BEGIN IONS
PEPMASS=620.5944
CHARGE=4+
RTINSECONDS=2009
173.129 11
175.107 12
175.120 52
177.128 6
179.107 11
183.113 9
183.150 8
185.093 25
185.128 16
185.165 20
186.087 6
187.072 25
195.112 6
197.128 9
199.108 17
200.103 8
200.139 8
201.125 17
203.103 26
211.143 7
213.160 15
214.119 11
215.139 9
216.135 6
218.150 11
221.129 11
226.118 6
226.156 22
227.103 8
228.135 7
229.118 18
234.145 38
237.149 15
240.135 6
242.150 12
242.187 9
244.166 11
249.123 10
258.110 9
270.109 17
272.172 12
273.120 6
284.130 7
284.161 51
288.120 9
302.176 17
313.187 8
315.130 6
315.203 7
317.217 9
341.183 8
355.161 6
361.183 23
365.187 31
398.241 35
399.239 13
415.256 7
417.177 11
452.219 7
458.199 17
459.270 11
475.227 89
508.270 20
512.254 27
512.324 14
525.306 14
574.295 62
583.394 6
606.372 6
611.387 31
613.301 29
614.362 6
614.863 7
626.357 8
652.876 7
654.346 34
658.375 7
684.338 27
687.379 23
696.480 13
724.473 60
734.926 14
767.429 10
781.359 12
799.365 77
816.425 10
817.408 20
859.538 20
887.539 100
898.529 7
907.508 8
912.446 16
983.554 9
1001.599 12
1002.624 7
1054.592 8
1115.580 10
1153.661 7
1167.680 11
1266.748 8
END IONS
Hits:
1. TTVLKDKIALQAGEVIDATFMSK	firm
PTMs: none; Explained intensity: 28%; Cleavages seen: 13 of 22; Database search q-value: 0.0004; Order not shown by the fragments: K5-D6, K7-Q11, A12-E14, S22-K23
Peak identities:
a2	175.11
b2-H2O	185.09
b2	203.10
y2-H2O	216.14
y2	234.15
internal-AGE	258.11
internal-DAT-H2O	270.11
b3-H2O	284.16
internal-DAT	288.12
b3	302.18
internal-ALQ	313.19
y3	365.19
b4	415.26
y4	512.25
b11 2+	606.37
y5	613.30
b6	658.38
y6	684.34
b14 2+	734.93
y7-H2O	781.36
y7	799.37
y8	912.45

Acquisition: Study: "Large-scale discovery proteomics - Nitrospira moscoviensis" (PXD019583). Organism(s): Nitrospira moscoviensis. Digestion enzyme: trypsin. Measurements were performed with Q Exactive as the instrument.